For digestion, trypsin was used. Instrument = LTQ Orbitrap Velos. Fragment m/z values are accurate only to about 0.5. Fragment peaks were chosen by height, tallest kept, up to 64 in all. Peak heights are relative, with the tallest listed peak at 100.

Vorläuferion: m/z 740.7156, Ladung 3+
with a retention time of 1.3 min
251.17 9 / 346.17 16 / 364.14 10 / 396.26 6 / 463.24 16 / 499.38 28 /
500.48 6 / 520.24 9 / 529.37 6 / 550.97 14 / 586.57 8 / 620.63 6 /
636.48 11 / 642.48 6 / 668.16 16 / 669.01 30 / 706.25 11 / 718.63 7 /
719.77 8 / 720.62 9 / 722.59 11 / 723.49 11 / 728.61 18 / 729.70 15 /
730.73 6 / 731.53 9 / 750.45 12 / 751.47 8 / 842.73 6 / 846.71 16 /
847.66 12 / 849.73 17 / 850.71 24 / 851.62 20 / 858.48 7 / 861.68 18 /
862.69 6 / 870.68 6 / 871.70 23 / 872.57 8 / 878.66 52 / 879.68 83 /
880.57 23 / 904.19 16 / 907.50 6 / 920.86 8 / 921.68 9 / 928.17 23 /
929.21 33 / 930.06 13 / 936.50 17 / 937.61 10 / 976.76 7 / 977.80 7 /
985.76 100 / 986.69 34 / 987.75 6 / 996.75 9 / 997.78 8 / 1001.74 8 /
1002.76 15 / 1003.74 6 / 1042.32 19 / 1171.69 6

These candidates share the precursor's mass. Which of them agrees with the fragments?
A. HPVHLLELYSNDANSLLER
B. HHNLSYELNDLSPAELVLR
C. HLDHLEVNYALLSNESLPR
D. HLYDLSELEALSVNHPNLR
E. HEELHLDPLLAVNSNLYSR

Answer: D
The counts of b and y ions that match are 2 for A, 6 for B, 4 for C, 18 for D and 4 for E.

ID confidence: confident
Labelled peaks: y4 = 499.38, y5 = 636.48, y6 = 750.45, y7 = 849.73, y8 = 936.50, y15^2 = 846.71, y16^2 = 904.19, y17^2 = 985.76, y18^2 = 1042.32, b2 = 251.17, b4 = 529.37, b5 = 642.48, b7 = 858.48, b9^2 = 550.97, b10 = 1171.69, b10^2 = 586.57, b15^2 = 861.68, y17-H2O^2 = 976.76, b3-H2O = 396.26, y4 13C = 500.48, y8 13C = 937.61